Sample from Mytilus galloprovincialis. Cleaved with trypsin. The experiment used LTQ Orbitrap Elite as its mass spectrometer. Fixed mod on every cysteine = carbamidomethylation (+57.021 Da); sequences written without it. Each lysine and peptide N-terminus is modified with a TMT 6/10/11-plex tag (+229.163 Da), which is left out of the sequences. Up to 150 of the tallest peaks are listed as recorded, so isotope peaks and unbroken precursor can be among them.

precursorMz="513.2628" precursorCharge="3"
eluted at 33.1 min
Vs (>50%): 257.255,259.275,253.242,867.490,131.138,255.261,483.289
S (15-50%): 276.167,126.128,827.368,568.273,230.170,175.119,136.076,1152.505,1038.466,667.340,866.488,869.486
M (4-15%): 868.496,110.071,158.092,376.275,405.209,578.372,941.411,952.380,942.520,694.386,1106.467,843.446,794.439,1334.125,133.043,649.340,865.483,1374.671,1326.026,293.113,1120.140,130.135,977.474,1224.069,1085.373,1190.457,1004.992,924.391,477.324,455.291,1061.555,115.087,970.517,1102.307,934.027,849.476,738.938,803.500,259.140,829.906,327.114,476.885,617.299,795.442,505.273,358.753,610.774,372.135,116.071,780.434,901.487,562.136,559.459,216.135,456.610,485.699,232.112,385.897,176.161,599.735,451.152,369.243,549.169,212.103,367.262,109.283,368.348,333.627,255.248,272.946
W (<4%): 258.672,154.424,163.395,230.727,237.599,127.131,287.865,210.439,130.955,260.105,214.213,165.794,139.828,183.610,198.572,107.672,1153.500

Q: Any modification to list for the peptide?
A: No reportable modification.

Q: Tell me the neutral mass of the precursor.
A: Neutral mass = 3 × (m/z − 1.00728) = 1536.767 Da.

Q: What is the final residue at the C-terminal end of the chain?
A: Arginine [R].

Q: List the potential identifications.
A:
#1 RNPNCVYETR (high)

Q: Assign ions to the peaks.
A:
126.128	reporter
127.131	reporter
130.135	reporter
131.138	reporter
133.043	immonium C(cam)
136.076	immonium Y
158.092	y1-NH3
175.119	y1
230.170	whole tag
259.140	y2-NH3
276.167	y2
372.135	internal PNC
405.209	y3
483.289	b2-NH3
568.273	y4
667.340	y5
694.386	b4-NH3
827.368	y6
924.391	y7-NH3
941.411	y7
942.520	a6
970.517	b6
1038.466	y8
1152.505	y9
1153.500	y9+i